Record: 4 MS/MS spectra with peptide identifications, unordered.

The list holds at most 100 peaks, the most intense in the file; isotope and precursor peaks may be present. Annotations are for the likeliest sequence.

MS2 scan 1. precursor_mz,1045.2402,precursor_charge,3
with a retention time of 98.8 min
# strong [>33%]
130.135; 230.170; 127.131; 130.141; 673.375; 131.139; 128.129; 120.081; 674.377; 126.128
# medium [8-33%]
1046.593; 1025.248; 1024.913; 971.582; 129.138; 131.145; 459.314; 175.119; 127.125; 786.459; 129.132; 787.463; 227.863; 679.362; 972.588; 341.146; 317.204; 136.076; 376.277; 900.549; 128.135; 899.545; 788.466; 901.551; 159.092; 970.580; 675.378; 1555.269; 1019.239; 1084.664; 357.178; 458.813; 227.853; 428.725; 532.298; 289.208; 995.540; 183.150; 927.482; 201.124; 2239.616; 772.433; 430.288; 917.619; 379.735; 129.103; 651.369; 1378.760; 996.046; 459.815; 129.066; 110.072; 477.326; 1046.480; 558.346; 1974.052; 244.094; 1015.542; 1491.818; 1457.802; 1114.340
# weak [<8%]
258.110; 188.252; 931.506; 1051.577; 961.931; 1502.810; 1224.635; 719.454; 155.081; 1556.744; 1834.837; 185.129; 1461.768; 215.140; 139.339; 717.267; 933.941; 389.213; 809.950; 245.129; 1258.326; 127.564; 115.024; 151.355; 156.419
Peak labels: 130.14 [reporter ion], 230.17 [cleaved tag], 127.13 [reporter ion], 130.14 [reporter ion], 673.38 [b4], 131.14 [reporter ion], 128.13 [reporter ion], 674.38 [b4 iso1], 126.13 [reporter ion], 129.14 [reporter ion], 131.15 [reporter ion], 175.12 [y1], 127.13 [reporter ion], 786.46 [b5], 129.13 [reporter ion], 787.46 [b5 iso1], 317.20 [b1], 900.55 [b6 iso1], 128.14 [reporter ion], 899.55 [b6], 788.47 [b5 iso2], 901.55 [b6 iso2], 970.58 [b7], 675.38 [b4 iso2], 357.18 [int LQD], 458.81 [y6(2+)], 289.21 [a1], 430.29 [b2], 558.35 [b3], 1974.05 [b16], 809.95 [y12(2+)]
Suggested sequence: (tmt)-SLQDIIAILGM(ox)DELSEEDK(tmt)LTVAR [90%]
Modifications: a TMT 6/10/11-plex tag on the N-terminus, oxidation on M11 and a TMT 6/10/11-plex tag on K19
Theoretical neutral mass: 3132.6994 Da
Backbone bonds with an ion: 11 of 23
Stretches of unproven order: I8-D12, E13-E16, E17-D18, K19-A23

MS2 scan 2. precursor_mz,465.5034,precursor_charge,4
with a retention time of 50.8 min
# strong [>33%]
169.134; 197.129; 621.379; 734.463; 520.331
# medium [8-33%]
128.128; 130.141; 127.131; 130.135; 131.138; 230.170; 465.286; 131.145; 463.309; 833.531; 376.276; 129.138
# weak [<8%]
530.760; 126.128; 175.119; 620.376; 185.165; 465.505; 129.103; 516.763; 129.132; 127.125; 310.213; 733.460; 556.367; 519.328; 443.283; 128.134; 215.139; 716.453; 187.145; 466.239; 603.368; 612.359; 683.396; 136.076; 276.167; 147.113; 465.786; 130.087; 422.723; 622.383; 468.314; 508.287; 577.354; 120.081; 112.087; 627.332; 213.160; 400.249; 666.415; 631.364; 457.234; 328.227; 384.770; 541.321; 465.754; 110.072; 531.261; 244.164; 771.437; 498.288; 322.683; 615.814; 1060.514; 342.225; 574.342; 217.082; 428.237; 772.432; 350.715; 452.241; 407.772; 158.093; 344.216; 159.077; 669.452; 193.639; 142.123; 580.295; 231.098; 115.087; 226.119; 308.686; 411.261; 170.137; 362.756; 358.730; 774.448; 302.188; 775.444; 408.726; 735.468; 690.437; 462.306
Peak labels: 128.13 [reporter ion], 130.14 [reporter ion], 127.13 [reporter ion], 130.14 [reporter ion], 131.14 [reporter ion], 230.17 [cleaved tag], 131.15 [reporter ion], 129.14 [reporter ion], 530.76 [b7(2+)], 126.13 [reporter ion], 175.12 [y1], 465.51 [precursor(4+)], 129.13 [reporter ion], 127.13 [reporter ion], 128.13 [reporter ion], 612.36 [y5-NH3], 683.40 [y6-NH3], 422.72 [b5(2+)], 508.29 [y9(2+)], 112.09 [R-NH3 immonium], 627.33 [b3-NH3], 400.25 [y7(2+)], 457.23 [b6-H2O(2+)], 541.32 [y4-NH3], 465.75 [precursor(4+) iso1], 531.26 [b7(2+) iso1], 498.29 [b2-NH3], 322.68 [b3(2+)], 615.81 [b9(2+)], 1060.51 [b7], 428.24 [y3-NH3], 350.72 [y6(2+)], 158.09 [y1-NH3], 193.64 [b1(2+)], 580.30 [b8(2+)]
Suggested sequence: (tmt)-REEAESEVAALNRR [90%]
Modifications: a TMT 6/10/11-plex tag on the N-terminus
Theoretical neutral mass: 1857.9860 Da
Backbone bonds with an ion: 7 of 13
Stretches of unproven order: A4-E5, S6-E7, A10-R13

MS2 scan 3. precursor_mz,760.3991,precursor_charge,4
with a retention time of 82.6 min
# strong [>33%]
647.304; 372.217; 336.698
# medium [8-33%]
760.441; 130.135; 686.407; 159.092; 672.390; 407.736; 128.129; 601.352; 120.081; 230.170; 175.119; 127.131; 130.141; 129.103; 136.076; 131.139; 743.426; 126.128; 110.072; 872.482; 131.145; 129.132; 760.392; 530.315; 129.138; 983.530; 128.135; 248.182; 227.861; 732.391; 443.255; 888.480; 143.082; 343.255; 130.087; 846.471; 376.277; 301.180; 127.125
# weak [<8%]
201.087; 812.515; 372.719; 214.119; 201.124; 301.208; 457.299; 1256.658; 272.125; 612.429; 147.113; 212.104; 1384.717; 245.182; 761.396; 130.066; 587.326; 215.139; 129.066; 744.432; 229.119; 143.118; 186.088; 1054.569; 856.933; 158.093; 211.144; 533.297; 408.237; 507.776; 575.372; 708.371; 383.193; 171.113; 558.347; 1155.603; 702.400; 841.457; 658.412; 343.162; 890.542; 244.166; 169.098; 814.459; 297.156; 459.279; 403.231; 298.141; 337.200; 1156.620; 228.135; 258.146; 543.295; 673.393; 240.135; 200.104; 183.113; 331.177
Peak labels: 130.14 [reporter ion], 672.39 [b6], 128.13 [reporter ion], 601.35 [b5], 230.17 [cleaved tag], 175.12 [y1], 127.13 [reporter ion], 130.14 [reporter ion], 131.14 [reporter ion], 743.43 [b7], 126.13 [reporter ion], 110.07 [H immonium], 131.15 [reporter ion], 129.13 [reporter ion], 530.32 [b4], 129.14 [reporter ion], 983.53 [y9], 128.14 [reporter ion], 846.47 [y8], 127.13 [reporter ion], 214.12 [int AAA], 1256.66 [y12], 272.13 [int AAE], 1384.72 [y13], 744.43 [b7 iso1], 1054.57 [y10], 856.93 [y16(2+)], 158.09 [y1-NH3], 343.16 [int AAAE], 814.46 [b8], 459.28 [b3], 403.23 [y3], 1156.62 [b12], 258.15 [int ASV], 673.39 [b6 iso1], 240.14 [int ASV-H2O]
Suggested sequence: (tmt)-SAAAAAAAAEAAAVEAQQTTAHSASVVLDR [98%]
Modifications: a TMT 6/10/11-plex tag on the N-terminus
Theoretical neutral mass: 3037.5631 Da
Backbone bonds with an ion: 15 of 29
Stretches of unproven order: S1-A3, A9-A12, A13-V14, E15-Q17, S23-V27, L28-D29

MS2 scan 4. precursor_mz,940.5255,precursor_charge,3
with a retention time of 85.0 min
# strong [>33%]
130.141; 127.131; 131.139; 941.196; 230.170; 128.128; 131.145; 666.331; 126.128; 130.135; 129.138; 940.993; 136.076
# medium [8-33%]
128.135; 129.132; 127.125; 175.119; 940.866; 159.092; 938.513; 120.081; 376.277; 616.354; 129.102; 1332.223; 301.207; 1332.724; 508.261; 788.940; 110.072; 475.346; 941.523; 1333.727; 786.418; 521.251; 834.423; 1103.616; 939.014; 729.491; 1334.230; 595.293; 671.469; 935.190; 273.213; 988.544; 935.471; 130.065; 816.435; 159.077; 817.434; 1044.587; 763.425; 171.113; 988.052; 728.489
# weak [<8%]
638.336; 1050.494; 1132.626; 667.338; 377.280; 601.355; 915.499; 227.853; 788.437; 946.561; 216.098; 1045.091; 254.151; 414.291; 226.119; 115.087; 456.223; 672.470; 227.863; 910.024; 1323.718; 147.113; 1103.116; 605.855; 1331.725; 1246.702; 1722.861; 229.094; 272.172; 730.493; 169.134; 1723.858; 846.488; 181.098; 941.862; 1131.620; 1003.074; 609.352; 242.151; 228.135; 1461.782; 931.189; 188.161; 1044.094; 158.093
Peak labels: 130.14 [reporter ion], 127.13 [reporter ion], 131.14 [reporter ion], 230.17 [cleaved tag], 128.13 [reporter ion], 131.15 [reporter ion], 126.13 [reporter ion], 130.14 [reporter ion], 129.14 [reporter ion], 128.14 [reporter ion], 129.13 [reporter ion], 127.13 [reporter ion], 175.12 [y1], 616.35 [b4], 301.21 [b1], 521.25 [y5], 273.21 [a1], 816.44 [b6], 817.43 [b6 iso1], 1132.63 [y11 iso1], 915.50 [b7], 788.44 [b11(2+)], 414.29 [b2], 846.49 [y8], 1131.62 [y11], 158.09 [y1-NH3]
Suggested sequence: (tmt)-ALSDAEVSK(tmt)SEIGEVLLVGGMTR [90%]
Modifications: a TMT 6/10/11-plex tag on the N-terminus and a TMT 6/10/11-plex tag on K9
Theoretical neutral mass: 2818.5516 Da
Backbone bonds with an ion: 10 of 22
Stretches of unproven order: S3-D4, A5-E6, S8-E11, G13-V15, L16-V18, G19-T22

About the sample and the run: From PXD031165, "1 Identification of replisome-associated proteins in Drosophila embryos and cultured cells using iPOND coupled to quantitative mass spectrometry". The sample was sourced from Drosophila melanogaster. Sample conditions: extract: iPOND streptavidin pull-down of EdU-labelled nascent chromatin; multiplexed conditions: EdU pulse and thymidine chase replicates. The proteins had been digested by trypsin. Note that fragmentation was by HCD.